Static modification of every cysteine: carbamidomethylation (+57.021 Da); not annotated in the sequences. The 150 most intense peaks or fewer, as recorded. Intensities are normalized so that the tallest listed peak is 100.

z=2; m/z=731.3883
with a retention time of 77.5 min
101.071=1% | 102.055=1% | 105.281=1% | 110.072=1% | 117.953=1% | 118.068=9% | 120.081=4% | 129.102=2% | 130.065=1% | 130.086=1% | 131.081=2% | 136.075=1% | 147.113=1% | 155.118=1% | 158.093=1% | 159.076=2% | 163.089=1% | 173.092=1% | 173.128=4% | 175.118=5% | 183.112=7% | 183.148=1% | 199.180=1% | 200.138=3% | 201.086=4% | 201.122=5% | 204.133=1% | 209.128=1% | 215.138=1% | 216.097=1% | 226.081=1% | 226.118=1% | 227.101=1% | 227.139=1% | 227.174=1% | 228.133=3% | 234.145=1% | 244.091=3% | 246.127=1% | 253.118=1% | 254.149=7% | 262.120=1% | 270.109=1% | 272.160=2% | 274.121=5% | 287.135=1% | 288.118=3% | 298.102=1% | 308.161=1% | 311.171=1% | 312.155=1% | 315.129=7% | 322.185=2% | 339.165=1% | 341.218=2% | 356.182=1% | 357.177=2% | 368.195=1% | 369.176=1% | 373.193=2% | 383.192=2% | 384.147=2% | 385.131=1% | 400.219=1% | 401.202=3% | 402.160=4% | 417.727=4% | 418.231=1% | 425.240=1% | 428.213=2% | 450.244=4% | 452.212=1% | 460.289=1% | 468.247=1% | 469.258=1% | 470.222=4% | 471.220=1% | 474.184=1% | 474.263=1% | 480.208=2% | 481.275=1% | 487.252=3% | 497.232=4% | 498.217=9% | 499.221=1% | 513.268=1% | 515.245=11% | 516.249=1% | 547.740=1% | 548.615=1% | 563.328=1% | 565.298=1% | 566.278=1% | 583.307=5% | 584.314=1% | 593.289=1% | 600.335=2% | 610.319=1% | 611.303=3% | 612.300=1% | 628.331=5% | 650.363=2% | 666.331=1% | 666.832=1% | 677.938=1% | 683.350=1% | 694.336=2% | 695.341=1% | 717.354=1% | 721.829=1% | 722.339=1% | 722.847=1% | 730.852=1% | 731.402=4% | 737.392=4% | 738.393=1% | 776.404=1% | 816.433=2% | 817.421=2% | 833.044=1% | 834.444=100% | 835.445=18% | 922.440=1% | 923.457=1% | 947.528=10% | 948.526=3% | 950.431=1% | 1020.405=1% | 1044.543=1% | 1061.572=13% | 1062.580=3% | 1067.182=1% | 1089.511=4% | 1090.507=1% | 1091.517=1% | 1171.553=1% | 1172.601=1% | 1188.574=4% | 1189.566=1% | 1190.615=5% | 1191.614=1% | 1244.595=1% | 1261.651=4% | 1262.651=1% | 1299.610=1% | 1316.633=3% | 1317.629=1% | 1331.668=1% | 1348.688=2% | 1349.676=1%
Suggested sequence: ISAENLPSSIQFR
Chance of being right: 0.99
Error: -0.2 ppm; Bond coverage: 12 of 12; Measured neutral mass: 1460.762 Da; Residues the ladder does not order: none
Peak assignments: y7 at 834.444 | y7 13C at 835.445 | y9 at 1061.572 | b5 at 515.245 | y8 at 947.528 | b5-NH3 at 498.217 | b3-H2O at 254.149 | internal AEN at 315.129 | b2-H2O at 183.112 | b6 at 628.331 | y1 at 175.118 | b2 at 201.122 | y10 at 1190.615 | internal SAEN at 402.160 | y6 at 737.392 | y7^2+ at 417.727 | a2 at 173.128 | y3 at 450.244 | F immonium at 120.081 | b5-H2O at 497.232 | internal AE at 201.086 | y11 at 1261.651 | internal NL at 228.133 | internal EN at 244.091 | internal NL-CO at 200.138 | a5 at 487.252 | internal SAE at 288.118 | b4 at 401.202 | b6-NH3 at 611.303 | y9 13C at 1062.580 | y8 13C at 948.526 | a6 at 600.335 | y12 at 1348.688 | internal SA at 159.076 | y2 at 322.185 | y7-H2O at 816.433 | internal SA-CO at 131.081 | b3 at 272.160 | internal ENL at 357.177 | y5 at 650.363 | y7-NH3 at 817.421 | internal AENL at 428.213 | b4-H2O at 383.192 | y9-NH3 at 1044.543 | b6-H2O at 610.319 | E immonium at 102.055 | y10 13C at 1191.614 | y11 13C at 1262.651 | internal ENL-H2O at 339.165 | y4 at 563.328 | Q immonium at 101.071 | internal AE-CO at 173.092 | internal PSSIQ at 513.268 | y12-NH3^2+ at 666.331 | y6 13C at 738.393 | b5-NH3 13C at 499.221 | b5 13C at 516.249 | internal EN-H2O at 226.081 | y12-NH3 at 1331.668 | y10-H2O at 1172.601 | internal SAE-H2O at 270.109 | y12-NH3^2+ 13C at 666.832 | internal EN-CO at 216.097 | y7^2+ 13C at 418.231 | y1-NH3 at 158.093

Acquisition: In terms of species, the sample is from Marchantia polymorpha. Conditions of this sample: run type: fraction series; material: thallus with rhizoids; pooled conditions: Tak-1, Tak-2, Mpfer-1, Mpmri-1; extract: strong cation exchange fractionation; fraction: SCX fraction 8. Peptides were produced with trypsin as the protease. MS2 spectra: HCD, acquired on Q Exactive Plus.